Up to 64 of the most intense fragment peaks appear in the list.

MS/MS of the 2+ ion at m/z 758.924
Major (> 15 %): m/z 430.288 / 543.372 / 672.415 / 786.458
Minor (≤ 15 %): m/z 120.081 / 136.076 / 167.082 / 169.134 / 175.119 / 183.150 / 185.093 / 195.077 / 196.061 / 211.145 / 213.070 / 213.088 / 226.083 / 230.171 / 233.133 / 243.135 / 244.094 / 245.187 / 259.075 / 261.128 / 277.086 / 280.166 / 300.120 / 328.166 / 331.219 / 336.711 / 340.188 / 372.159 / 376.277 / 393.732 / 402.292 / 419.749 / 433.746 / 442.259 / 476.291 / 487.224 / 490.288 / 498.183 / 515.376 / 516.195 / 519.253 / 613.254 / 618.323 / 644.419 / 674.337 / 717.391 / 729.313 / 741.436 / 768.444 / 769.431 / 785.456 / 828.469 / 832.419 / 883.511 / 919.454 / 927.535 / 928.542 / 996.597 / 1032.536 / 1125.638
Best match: [TMT6plex]-TVIENPLEM[Oxidation]LL (very strong, 99%)
Explained intensity: 73%; Cleavages seen: 9 of 10; Protein's organism: Saccharomyces cerevisiae
Annotated peaks:
183.150,int(PL-CO)
211.145,int(PL)
226.083,int(EN-H2O)
230.171,intact tag
233.133,int(M[Oxidation]L-CO)
243.135,int(IE)
244.094,int(EN)
245.187,y2
259.075,int(EM[Oxidation]-H2O)
261.128,int(M[Oxidation]L)
277.086,int(EM[Oxidation])
331.219,b1
340.188,int(PLE)
402.292,a2
430.288,b2
487.224,int(PLEM[Oxidation])
515.376,a3
543.372,b3
644.419,a4
672.415,b4
768.444,b5-H2O
769.431,b5-NH3
786.458,b5
883.511,b6
996.597,b7
1125.638,b8

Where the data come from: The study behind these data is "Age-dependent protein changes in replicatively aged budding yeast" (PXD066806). organism=Saccharomyces cerevisiae. The study asks which nuclear proteins change in abundance in the earliest stages of replicative aging in budding yeast. Nuclei from young daughter cells (about 0-2 generations) and moderately aged mother cells (about 6-7 generations) from mini-chemostat aging devices were compared by TMT proteomics, with 5 biological replicates per group multiplexed together. Experimental condition: strain: BY4743 (diploid); material: isolated nuclei. Digestion of the proteins employed trypsin. Data acquired on Q Exactive.